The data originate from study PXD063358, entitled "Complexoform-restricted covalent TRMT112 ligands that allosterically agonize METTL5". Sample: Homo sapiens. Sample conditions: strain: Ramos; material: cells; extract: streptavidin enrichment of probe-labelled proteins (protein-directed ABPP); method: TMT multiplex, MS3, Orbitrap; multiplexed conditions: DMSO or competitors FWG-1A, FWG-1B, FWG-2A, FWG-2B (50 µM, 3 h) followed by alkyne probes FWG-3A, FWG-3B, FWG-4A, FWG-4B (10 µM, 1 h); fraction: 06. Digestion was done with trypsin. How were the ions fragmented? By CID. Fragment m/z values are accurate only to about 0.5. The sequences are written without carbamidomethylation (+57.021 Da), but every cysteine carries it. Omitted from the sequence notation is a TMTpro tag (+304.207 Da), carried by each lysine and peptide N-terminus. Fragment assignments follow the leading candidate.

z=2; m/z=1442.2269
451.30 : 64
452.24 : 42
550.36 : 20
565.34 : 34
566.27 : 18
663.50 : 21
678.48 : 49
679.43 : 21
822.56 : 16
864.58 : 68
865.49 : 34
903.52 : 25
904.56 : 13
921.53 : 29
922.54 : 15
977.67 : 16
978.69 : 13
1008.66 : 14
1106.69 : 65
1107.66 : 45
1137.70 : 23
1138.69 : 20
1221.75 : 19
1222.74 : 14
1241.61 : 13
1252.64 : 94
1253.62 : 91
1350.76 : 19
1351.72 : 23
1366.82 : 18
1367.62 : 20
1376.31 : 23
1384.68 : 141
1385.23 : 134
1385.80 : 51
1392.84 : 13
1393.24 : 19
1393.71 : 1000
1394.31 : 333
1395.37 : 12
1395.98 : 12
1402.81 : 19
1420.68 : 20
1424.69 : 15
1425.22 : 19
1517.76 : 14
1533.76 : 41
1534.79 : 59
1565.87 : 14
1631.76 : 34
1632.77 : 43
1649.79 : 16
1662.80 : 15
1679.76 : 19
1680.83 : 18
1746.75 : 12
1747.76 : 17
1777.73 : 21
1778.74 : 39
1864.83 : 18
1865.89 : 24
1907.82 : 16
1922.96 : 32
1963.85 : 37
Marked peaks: 1393.71 parent-H3PO4++ | 1252.64 b9+ | 1253.62 b9+ M+1 | 864.58 y5+ | 1106.69 y7+ | 451.30 y1+ | 678.48 b3+ | 1107.66 y7+ M+1 | 1632.77 y11+ M+1 | 452.24 b1+ | 1963.85 y15-H3PO4+ | 865.49 y5+ M+1 | 1631.76 y11+ | 565.34 b2+ | 921.53 b6+ | 903.52 b6-H2O+ | 1865.89 y14-H3PO4+ M+1 | 1137.70 b8+ | 679.43 b3+ M+1 | 1777.73 b13+ | 663.50 y3+ | 550.36 y2+ | 1138.69 b8+ M+1 | 1350.76 y9+ | 1679.76 b13-H3PO4+ | 1864.83 y14-H3PO4+ | 1680.83 b13-H3PO4+ M+1 | 922.54 b6+ M+1 | 904.56 b6-H2O+ M+1
Rank 1: FIIGSVSEDNS[Phospho]EDEISNLVK
Conf.: very high
Lower-ranked matches: nothing close
Elemental formula: C110[13C]14H202N25[15N]4O46P
Theoretical neutral mass: 2882.4447 Da
Mass error: -1.9 ppm
Matched intensity: 61%
Bonds covered: 12 of 19
Protein: Acetyl-CoA carboxylase 1 (ACACA, Q13085)
Location: 19-38
Order taken from the database: G4-V6, S7-E8, N10-S11, E12-D13, E14-I15, S16-N17